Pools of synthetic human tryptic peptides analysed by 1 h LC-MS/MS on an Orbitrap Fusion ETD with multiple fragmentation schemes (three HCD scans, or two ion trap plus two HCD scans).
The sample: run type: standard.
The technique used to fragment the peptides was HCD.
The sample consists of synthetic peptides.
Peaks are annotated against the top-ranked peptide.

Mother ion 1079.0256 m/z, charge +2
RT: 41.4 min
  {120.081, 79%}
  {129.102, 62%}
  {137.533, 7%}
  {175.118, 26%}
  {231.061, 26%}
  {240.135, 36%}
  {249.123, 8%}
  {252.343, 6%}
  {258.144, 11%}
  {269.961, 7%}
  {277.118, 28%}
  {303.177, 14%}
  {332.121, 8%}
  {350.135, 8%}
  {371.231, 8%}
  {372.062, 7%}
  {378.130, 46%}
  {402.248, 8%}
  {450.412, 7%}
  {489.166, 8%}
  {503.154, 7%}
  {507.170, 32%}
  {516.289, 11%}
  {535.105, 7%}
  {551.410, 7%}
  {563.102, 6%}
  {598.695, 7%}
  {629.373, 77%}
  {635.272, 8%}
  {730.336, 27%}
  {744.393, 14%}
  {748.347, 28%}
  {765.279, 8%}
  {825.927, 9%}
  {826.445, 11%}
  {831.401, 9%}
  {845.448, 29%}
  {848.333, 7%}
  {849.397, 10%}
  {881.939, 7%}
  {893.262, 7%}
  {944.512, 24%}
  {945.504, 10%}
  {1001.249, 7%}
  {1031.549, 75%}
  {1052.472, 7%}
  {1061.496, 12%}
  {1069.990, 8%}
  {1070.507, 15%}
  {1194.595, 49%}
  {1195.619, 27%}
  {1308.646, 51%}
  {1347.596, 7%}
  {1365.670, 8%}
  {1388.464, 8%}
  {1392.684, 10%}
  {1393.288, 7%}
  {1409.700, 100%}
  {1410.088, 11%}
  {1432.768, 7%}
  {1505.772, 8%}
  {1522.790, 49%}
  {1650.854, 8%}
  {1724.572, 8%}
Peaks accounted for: 175.12 -> y1; 303.18 -> y2; 402.25 -> y3; 516.29 -> y4; 629.37 -> y5; 744.39 -> y6; 845.45 -> y7; 944.51 -> y8; 1031.55 -> y9; 1194.60 -> y10; 1308.65 -> y11; 1409.70 -> y12; 1522.79 -> y13; 1650.85 -> y14; 231.06 -> b2; 378.13 -> b3; 507.17 -> b4; 635.27 -> b5; 748.35 -> b6; 849.40 -> b7; 1392.68 -> y12-NH3; 1505.77 -> y13-NH3; 881.94 -> y15-NH3++; 489.17 -> b4-H2O; 730.34 -> b6-H2O; 831.40 -> b7-H2O; 350.14 -> a3; 1070.51 -> parent-NH3++; 240.14 -> int EK-H2O; 249.12 -> int FE-CO; 258.14 -> int EK; 277.12 -> int FE; 371.23 -> int EKL; 120.08 -> immonium F
Call: DDFEKLTNYSVTDLNVQR
Match confidence: secure, 99%
Runners-up: none in contention
Modified residues: none
Chemical formula: C93H145N25O34
Theoretical neutral mass: 2156.0386 Da
Precursor error: -0.9 ppm